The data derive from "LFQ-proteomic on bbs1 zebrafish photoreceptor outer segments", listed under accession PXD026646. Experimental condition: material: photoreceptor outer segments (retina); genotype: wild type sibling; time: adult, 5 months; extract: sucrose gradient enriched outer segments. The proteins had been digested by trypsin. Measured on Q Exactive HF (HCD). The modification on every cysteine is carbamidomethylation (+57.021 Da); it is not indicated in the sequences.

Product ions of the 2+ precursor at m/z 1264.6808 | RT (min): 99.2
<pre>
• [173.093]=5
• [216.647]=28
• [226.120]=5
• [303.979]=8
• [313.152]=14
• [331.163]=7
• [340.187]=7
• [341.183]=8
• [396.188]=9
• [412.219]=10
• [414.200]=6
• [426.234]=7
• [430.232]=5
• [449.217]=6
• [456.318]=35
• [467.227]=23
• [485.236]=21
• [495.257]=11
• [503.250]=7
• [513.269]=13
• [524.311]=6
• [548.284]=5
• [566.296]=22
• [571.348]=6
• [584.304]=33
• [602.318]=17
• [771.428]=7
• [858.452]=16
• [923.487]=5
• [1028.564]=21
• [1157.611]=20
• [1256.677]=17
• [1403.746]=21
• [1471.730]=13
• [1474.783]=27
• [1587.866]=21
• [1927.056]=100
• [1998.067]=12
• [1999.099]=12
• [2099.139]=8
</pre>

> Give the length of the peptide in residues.
It has 25 residues.

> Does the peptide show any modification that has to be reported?
No, none.

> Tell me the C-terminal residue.
Lysine [K].

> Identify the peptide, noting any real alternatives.
1. TAVSATAPEIIAFVEGLSAEDPLVK (0.99)

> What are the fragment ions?
1927.056 y18, 456.318 y4, 584.304 b7-H2O, 1474.783 y14, 1403.746 y13, 1028.564 y10, 1587.866 y15, 1157.611 y11, 602.318 b7, 1256.677 y12, 858.452 y8, 513.269 b6-H2O, 1998.067 y19, 412.219 b5-H2O, 2099.139 y20, 341.183 b4-H2O, 340.187 PEI internal, 771.428 y7, 331.163 SATA internal, 571.348 y5, 524.311 PEIIA internal, 430.232 b5, 923.487 b10-H2O, 173.093 b2

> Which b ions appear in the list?
b2, b5 and b7.

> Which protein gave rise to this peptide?
Guanine nucleotide-binding protein subunit gamma (gngt2b, E7F1F5), residues 27 to 51.

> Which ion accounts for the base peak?
For m/z 1927.056, the assignment is y18: the last 18 residues (PEIIAFVEGLSAEDPLVK), charge 1+.

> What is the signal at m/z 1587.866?
The m/z 1587.866 peak is y15, meaning the last 15 residues (IAFVEGLSAEDPLVK), charge 1+.